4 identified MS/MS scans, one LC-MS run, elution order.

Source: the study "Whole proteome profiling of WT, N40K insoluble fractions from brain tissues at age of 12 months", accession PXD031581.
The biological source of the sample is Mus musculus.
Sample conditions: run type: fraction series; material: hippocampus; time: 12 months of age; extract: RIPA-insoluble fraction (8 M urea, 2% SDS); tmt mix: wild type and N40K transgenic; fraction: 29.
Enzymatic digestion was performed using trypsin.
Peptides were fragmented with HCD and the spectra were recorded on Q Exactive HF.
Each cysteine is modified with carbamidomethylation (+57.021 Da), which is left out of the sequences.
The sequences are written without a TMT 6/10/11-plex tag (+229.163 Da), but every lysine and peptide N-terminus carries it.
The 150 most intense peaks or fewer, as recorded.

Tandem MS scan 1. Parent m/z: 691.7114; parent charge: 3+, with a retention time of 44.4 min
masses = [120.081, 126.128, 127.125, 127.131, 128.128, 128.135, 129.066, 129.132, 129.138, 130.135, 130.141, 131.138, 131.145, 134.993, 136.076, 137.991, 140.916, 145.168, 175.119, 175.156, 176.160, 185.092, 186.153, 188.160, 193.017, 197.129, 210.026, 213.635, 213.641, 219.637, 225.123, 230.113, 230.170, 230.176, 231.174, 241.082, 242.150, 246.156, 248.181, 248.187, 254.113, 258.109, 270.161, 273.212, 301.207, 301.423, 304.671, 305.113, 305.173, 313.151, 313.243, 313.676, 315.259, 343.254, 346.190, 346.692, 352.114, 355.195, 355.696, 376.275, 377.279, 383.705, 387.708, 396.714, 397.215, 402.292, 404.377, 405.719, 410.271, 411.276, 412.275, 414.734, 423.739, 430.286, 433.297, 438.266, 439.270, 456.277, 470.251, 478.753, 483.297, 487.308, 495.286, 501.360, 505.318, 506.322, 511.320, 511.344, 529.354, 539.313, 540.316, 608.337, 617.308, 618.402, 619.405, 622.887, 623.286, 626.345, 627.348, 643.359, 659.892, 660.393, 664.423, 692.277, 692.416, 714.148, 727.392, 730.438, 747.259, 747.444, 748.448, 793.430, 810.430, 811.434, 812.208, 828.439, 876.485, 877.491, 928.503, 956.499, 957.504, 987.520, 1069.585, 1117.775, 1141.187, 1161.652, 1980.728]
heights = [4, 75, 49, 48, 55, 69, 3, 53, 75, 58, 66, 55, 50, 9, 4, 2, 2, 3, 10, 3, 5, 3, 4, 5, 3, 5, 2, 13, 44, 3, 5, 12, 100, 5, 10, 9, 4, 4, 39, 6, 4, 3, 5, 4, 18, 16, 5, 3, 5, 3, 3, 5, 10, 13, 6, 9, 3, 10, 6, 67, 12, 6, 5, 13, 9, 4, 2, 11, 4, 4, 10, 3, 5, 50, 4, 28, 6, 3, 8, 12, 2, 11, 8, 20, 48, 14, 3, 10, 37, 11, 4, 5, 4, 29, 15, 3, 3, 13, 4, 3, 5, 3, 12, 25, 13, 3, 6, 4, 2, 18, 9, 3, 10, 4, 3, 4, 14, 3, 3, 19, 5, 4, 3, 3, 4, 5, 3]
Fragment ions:
* 376.275 = y1 +K
* 505.318 = y2 +E
* 618.402 = y3 +L
* 747.444 = y4 +E
* 876.485 = y5 +E
* 301.207 = b1 +A
* 438.266 = b2 +H
* 219.637 = b2²⁺
* 539.313 = b3 +T
* 270.161 = b3²⁺
* 626.345 = b4 +S
* 313.676 = b4²⁺
* 727.392 = b5 +T
* 828.439 = b6 +T
* 956.499 = b7 +Q
* 478.753 = b7²⁺
* 1069.585 = b8 +L
* 487.308 = y2-H2O
* 987.520 = y6-NH3
* 608.337 = b4-H2O
* 304.671 = b4-H2O²⁺
* 355.195 = b5-H2O²⁺
* 810.430 = b6-H2O
* 405.719 = b6-H2O²⁺
* 273.212 = a1
* 410.271 = a2
* 511.320 = a3
* 928.503 = a7
* 230.170 = whole tag
* 126.128 = tag reporter
* 127.125 = tag reporter
* 127.131 = tag reporter
* 128.128 = tag reporter
* 128.135 = tag reporter
* 129.132 = tag reporter
* 129.138 = tag reporter
* 130.135 = tag reporter
* 130.141 = tag reporter
* 131.138 = tag reporter
* 131.145 = tag reporter
* 231.174 = whole tag 13C
* 355.696 = b5-H2O²⁺ 13C
* 377.279 = y1 13C
* 439.270 = b2 13C
* 506.322 = y2 13C
* 540.316 = b3 13C
* 619.405 = y3 13C
* 627.348 = b4 13C
* 748.448 = y4 13C
* 811.434 = b6-H2O 13C
* 877.491 = y5 13C
* 957.504 = b7 13C
Hits:
  AHTSTTQLQEELEK | 0.99
Calculated monoisotopic mass: 2072.1155 Da
Bond coverage: 13 of 13
Stretches of unproven order: none

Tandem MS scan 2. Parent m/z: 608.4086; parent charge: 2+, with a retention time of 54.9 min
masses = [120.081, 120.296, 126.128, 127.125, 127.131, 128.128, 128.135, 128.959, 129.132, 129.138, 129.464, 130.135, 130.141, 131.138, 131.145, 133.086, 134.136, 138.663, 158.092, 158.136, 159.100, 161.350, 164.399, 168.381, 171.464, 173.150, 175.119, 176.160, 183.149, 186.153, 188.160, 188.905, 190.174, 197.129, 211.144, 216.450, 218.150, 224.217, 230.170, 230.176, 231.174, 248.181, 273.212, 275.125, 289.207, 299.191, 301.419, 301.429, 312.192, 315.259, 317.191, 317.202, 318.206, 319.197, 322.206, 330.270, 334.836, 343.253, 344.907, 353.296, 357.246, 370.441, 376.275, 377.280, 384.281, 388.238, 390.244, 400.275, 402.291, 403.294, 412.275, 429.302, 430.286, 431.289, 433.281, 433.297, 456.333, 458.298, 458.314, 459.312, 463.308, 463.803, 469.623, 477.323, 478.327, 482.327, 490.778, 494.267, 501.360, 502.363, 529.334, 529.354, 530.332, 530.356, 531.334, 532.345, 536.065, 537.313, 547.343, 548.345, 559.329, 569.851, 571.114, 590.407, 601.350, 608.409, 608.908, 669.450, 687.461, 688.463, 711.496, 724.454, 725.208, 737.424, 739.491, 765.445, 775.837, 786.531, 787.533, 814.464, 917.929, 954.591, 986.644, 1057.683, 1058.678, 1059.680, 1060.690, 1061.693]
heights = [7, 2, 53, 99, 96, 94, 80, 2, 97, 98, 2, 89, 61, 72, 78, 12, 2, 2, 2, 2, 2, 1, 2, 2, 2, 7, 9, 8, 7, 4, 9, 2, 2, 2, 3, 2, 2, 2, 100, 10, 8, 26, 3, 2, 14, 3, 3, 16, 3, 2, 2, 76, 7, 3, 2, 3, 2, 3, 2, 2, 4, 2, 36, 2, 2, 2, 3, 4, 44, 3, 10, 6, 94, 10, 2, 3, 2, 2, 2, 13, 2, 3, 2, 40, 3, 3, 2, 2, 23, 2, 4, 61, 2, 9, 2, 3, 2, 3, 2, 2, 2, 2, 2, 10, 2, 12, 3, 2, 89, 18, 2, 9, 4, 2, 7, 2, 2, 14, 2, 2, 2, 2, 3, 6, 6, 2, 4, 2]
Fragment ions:
* 376.275 = y1 +K
* 477.323 = y2 +T
* 590.407 = y3 +I
* 687.461 = y4 +P
* 786.531 = y5 +V
* 317.202 = b1 +S
* 430.286 = b2 +I
* 529.354 = b3 +V
* 739.491 = b5 +PI
* 459.312 = y2-H2O
* 669.450 = y4-H2O
* 412.275 = b2-H2O
* 289.207 = a1
* 402.291 = a2
* 501.360 = a3
* 711.496 = a5
* 608.409 = p²⁺
* 183.149 = PI-CO internal
* 197.129 = VP internal
* 211.144 = PI internal
* 312.192 = PIT internal
* 230.170 = whole tag
* 126.128 = tag reporter
* 127.125 = tag reporter
* 127.131 = tag reporter
* 128.128 = tag reporter
* 128.135 = tag reporter
* 129.132 = tag reporter
* 129.138 = tag reporter
* 130.135 = tag reporter
* 130.141 = tag reporter
* 131.138 = tag reporter
* 131.145 = tag reporter
* 231.174 = whole tag 13C
* 318.206 = b1 13C
* 377.280 = y1 13C
* 403.294 = a2 13C
* 431.289 = b2 13C
* 478.327 = y2 13C
* 502.363 = a3 13C
* 530.356 = b3 13C
* 608.908 = p²⁺ 13C
* 688.463 = y4 13C
* 787.533 = y5 13C
Hits:
  SIVPITK | 0.99
Calculated monoisotopic mass: 1214.8004 Da
Bond coverage: 6 of 6
Stretches of unproven order: none

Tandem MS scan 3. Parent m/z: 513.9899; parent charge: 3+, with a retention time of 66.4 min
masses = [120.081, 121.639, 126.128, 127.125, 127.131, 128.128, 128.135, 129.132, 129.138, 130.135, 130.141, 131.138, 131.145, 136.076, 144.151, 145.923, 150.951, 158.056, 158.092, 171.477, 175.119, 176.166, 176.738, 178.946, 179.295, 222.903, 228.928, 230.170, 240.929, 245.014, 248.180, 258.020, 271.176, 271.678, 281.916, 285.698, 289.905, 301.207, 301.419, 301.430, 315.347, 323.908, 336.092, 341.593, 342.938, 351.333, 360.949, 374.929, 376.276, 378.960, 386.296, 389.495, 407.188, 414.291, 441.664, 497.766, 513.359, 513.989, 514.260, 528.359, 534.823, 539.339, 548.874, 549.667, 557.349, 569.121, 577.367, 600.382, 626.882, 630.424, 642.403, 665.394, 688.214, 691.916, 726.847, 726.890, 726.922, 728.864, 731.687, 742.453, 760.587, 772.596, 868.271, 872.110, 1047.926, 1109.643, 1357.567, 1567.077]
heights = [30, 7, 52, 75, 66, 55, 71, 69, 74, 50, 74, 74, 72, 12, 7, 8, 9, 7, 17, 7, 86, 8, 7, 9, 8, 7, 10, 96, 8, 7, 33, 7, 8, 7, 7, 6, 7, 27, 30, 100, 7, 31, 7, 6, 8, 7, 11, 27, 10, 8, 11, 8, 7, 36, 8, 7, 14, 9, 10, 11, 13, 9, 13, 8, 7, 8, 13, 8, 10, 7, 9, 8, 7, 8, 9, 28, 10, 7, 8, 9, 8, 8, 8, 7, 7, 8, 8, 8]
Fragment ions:
* 175.119 = y1 +R
* 600.382 = y5
* 742.453 = y7 +AA
* 301.207 = b1 +A
* 414.291 = b2 +I
* 642.403 = b4 +VE
* 534.823 = b8²⁺
* 626.882 = b10²⁺ +LA
* 158.092 = y1-NH3
* 271.176 = y2-NH3
* 1109.643 = y10-NH3
* 386.296 = a2
* 513.989 = p³⁺
* 230.170 = whole tag
* 126.128 = tag reporter
* 127.125 = tag reporter
* 127.131 = tag reporter
* 128.128 = tag reporter
* 128.135 = tag reporter
* 129.132 = tag reporter
* 129.138 = tag reporter
* 130.135 = tag reporter
* 130.141 = tag reporter
* 131.138 = tag reporter
* 131.145 = tag reporter
Hits:
  AIVERAAQLAIR | 0.99
Calculated monoisotopic mass: 1538.9460 Da
Bond coverage: 8 of 11
Stretches of unproven order: V3-E4, L9-A10

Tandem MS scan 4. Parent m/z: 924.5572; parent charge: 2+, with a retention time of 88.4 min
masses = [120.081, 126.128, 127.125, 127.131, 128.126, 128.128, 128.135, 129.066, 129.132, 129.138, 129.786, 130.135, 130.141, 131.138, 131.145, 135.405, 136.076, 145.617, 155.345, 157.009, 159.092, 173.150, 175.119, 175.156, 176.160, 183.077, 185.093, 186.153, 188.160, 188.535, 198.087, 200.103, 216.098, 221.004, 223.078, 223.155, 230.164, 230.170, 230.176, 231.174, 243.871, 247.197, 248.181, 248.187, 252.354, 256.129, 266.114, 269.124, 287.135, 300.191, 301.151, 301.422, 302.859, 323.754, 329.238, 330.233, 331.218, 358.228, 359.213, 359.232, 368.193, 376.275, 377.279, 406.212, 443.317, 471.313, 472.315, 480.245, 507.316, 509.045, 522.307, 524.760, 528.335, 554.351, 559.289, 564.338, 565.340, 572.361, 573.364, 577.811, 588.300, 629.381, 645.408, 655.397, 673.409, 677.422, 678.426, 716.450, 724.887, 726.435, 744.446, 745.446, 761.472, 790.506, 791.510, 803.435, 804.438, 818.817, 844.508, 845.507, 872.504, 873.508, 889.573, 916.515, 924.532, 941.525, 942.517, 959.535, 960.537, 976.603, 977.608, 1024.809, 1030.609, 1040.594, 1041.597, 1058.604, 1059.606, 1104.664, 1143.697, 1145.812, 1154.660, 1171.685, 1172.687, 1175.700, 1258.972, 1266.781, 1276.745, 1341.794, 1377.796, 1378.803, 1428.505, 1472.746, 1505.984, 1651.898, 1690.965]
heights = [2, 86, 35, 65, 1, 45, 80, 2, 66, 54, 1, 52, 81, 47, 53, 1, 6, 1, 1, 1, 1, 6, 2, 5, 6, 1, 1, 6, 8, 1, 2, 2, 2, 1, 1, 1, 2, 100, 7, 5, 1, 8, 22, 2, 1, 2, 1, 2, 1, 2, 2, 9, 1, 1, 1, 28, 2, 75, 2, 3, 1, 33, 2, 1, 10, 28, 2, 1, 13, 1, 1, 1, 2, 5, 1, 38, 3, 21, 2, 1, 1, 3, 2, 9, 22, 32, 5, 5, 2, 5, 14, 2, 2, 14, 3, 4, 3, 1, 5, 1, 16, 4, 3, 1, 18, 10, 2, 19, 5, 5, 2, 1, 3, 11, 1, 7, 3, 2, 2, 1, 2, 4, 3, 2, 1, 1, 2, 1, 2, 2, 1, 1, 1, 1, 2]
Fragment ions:
* 376.275 = y1 +K
* 507.316 = y2 +M
* 564.338 = y3 +G
* 677.422 = y4 +L
* 790.506 = y5 +I
* 889.573 = y6 +V
* 976.603 = y7 +S
* 1104.664 = y8 +Q
* 1175.700 = y9 +A
* 1276.745 = y10 +T
* 1377.796 = y11 +T
* 358.228 = b1 +Q
* 471.313 = b2 +I
* 572.361 = b3 +T
* 673.409 = b4 +T
* 744.446 = b5 +A
* 872.504 = b6 +Q
* 959.535 = b7 +S
* 1058.604 = b8 +V
* 1171.685 = b9 +I
* 1341.794 = b11 +LG
* 554.351 = b3-H2O
* 655.397 = b4-H2O
* 726.435 = b5-H2O
* 941.525 = b7-H2O
* 1040.594 = b8-H2O
* 1154.660 = b9-NH3
* 330.233 = a1
* 443.317 = a2
* 645.408 = a4
* 716.450 = a5
* 844.508 = a6
* 1030.609 = a8
* 1143.697 = a9
* 198.087 = QS-H2O internal
* 200.103 = AQ internal
* 216.098 = QS internal
* 269.124 = AQS-H2O internal
* 287.135 = AQS internal
* 300.191 = SVI internal
* 301.151 = TAQ internal
* 230.170 = whole tag
* 126.128 = tag reporter
* 127.125 = tag reporter
* 127.131 = tag reporter
* 128.126 = tag reporter
* 128.128 = tag reporter
* 128.135 = tag reporter
* 129.132 = tag reporter
* 129.138 = tag reporter
* 130.135 = tag reporter
* 130.141 = tag reporter
* 131.138 = tag reporter
* 131.145 = tag reporter
* 231.174 = whole tag 13C
* 359.232 = b1 13C
* 377.279 = y1 13C
* 472.315 = b2 13C
* 565.340 = y3 13C
* 573.364 = b3 13C
* 678.426 = y4 13C
* 745.446 = b5 13C
* 791.510 = y5 13C
* 845.507 = a6 13C
* 873.508 = b6 13C
* 960.537 = b7 13C
* 977.608 = y7 13C
* 1041.597 = b8-H2O 13C
* 1059.606 = b8 13C
* 1172.687 = b9 13C
* 1378.803 = y11 13C
Hits:
  QITTAQSVILGMK | 0.99
Calculated monoisotopic mass: 1847.0956 Da
Bond coverage: 12 of 12
Stretches of unproven order: none